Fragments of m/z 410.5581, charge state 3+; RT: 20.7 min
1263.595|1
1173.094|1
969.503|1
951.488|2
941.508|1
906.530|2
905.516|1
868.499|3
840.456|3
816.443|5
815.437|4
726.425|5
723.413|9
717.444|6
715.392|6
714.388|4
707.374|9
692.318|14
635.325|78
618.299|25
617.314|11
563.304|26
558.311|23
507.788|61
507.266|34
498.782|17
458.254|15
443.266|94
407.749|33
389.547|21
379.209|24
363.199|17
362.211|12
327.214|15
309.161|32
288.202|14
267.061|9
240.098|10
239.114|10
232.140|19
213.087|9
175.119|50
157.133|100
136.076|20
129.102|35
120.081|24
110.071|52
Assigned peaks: 175.119 is y1, 288.202 is y2, 407.749 is y7++, 443.266 is y8++, 507.788 is y9++, 558.311 is y10++, 726.425 is y6-NH3, 868.499 is y8-NH3, 498.782 is y9-H2O++
Call: NTEAARDAILR - 0.99
Mods: none
Elemental formula: C50H88N18O18
Calculated monoisotopic mass: 1228.6524 Da
Precursor mass error: +0.1 ppm
Explained intensity: 31%
Bonds covered: 6 of 10
Protein match: Vigilin (HDLBP, Q00341)
Location: 1109-1119
Taxon: Homo sapiens
Observed mass: 1228.652 Da
Order taken from the database: A5-I9

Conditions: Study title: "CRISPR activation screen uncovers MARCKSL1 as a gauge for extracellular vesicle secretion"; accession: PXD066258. Source species: Homo sapiens. Enzyme used for proteolysis: trypsin. Spectra were acquired by HCD fragmentation.